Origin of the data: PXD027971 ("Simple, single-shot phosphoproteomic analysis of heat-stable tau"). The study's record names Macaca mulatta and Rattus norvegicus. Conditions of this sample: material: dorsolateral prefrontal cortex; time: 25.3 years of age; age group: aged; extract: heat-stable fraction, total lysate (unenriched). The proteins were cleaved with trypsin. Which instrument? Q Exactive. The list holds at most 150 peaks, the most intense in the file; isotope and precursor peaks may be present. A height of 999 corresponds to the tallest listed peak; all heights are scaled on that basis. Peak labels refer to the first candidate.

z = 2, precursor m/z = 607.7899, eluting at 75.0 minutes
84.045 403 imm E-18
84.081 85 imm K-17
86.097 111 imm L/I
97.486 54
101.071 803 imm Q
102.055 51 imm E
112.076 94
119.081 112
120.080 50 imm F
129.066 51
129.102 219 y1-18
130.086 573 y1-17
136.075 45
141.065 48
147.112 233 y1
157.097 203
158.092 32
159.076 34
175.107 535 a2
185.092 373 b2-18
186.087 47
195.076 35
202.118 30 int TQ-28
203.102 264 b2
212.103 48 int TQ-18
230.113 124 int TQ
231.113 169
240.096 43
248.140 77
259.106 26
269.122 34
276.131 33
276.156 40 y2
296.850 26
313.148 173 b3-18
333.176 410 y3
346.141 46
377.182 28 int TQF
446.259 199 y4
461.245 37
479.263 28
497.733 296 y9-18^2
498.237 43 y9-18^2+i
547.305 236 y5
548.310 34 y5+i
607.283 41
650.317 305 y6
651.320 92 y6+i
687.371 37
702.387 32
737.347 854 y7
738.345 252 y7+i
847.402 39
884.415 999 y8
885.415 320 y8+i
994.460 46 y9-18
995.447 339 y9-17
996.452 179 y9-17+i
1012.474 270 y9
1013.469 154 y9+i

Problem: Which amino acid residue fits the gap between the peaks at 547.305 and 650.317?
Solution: Difference 103.012, in line with cysteine (C) (residue mass 103.009).

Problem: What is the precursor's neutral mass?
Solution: 1213.565 Da, the result of (m/z minus 1.00728) times 2.

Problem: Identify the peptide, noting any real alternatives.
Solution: {"TTQFSCTLGEK": "near certain, 99%"}

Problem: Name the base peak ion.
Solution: The peak at m/z 884.415 comes from y8, that is, the last 8 residues (FSCTLGEK), charge 1+.

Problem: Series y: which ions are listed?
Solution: y1, y2, y3, y4, y5, y6, y7, y8 and y9.

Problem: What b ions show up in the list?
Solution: b2.